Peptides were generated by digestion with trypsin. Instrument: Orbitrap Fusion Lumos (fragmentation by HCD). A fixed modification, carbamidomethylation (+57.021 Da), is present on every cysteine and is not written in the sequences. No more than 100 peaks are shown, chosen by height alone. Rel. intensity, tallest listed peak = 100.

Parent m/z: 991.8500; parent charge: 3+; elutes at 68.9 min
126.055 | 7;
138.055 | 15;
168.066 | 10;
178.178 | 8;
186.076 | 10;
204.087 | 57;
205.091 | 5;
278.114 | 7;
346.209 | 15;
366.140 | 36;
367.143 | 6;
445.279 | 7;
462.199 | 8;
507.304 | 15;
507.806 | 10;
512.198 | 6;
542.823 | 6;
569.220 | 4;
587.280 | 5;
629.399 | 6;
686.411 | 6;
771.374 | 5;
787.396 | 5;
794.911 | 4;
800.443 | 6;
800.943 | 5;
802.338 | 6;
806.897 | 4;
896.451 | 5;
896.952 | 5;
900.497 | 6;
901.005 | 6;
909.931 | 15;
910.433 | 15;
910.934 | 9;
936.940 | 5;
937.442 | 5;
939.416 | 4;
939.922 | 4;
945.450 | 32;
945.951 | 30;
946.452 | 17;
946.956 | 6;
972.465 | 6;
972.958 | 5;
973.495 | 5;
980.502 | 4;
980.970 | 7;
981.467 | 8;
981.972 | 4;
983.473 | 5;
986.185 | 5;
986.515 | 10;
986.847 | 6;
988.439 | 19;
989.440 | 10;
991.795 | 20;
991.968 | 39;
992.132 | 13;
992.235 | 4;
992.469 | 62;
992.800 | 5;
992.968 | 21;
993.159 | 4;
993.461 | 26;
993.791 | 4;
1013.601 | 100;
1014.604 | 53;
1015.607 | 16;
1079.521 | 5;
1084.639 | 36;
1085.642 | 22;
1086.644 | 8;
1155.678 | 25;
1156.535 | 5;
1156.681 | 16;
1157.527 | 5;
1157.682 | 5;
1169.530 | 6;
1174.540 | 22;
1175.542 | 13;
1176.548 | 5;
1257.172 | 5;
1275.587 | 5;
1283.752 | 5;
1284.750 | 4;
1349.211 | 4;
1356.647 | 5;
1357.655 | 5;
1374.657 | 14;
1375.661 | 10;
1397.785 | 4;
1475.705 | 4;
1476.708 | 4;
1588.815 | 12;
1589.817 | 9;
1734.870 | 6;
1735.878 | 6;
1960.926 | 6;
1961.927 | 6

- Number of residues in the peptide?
  29 amino acid residues.

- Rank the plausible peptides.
  YNPSPDQSVSVTVTTNQAAPSSIALVQAK (99%)

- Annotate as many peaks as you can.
  - b2, 278.114
- y3, 346.209
- y4, 445.279
- b4, 462.199
- y10++, 507.304
- y10++ M+1, 507.806
- y11++, 542.823
- y6, 629.399
- y16++, 800.443
- y16++ M+1, 800.943
- b7, 802.338
- y18++, 900.497
- y18++ M+1, 901.005
- b9, 988.439
- b9 M+1, 989.440
- y10, 1013.601
- y10 M+1, 1014.604
- y10 M+2, 1015.607
- y11, 1084.639
- y11 M+1, 1085.642
- y11 M+2, 1086.644
- y12, 1155.678
- b11-H2O, 1156.535
- y12 M+1, 1156.681
- y12 M+2, 1157.682
- b11, 1174.540
- b11 M+1, 1175.542
- b11 M+2, 1176.548
- b12, 1275.587
- b13-H2O, 1356.647
- b13-H2O M+1, 1357.655
- b13, 1374.657
- b13 M+1, 1375.661
- y14, 1397.785
- b14, 1475.705
- b14 M+1, 1476.708
- b19, 1960.926
- b19 M+1, 1961.927

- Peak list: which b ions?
  b2, b4, b7, b9, b11, b12, b13, b14 and b19.